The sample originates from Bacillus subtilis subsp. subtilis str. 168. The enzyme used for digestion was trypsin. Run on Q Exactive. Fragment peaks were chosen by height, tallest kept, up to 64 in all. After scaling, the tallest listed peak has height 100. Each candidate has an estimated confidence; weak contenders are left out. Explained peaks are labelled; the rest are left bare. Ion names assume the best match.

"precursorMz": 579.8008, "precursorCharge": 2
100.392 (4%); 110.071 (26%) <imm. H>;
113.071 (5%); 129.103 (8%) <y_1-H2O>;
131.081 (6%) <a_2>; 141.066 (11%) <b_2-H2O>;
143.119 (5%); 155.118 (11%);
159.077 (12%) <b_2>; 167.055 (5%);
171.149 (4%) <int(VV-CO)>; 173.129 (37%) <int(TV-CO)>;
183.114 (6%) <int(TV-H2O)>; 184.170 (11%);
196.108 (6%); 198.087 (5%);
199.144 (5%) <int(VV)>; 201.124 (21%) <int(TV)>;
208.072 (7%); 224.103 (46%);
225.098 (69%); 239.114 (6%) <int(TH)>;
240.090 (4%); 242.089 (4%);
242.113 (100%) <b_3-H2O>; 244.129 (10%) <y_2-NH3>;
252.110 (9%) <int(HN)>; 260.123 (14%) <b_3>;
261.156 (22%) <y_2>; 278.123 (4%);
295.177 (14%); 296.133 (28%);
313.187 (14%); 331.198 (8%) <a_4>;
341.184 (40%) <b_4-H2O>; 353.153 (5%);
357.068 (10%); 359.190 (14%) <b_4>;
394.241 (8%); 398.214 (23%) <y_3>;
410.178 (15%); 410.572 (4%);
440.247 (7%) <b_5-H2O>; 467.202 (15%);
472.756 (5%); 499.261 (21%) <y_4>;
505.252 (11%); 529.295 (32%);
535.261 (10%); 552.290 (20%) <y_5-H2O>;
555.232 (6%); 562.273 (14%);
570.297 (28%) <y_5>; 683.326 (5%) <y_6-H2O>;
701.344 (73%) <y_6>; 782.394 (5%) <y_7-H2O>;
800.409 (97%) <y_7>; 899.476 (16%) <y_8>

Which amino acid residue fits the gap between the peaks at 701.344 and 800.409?
Difference 99.065, in line with valine (V) (residue mass 99.068).

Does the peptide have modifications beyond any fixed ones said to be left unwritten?
None to report.

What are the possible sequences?
GTTVVMATHNK
Probability correct: 99%

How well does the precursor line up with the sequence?
The theoretical value, m/z 579.8004, yields a relative error of +0.7 ppm.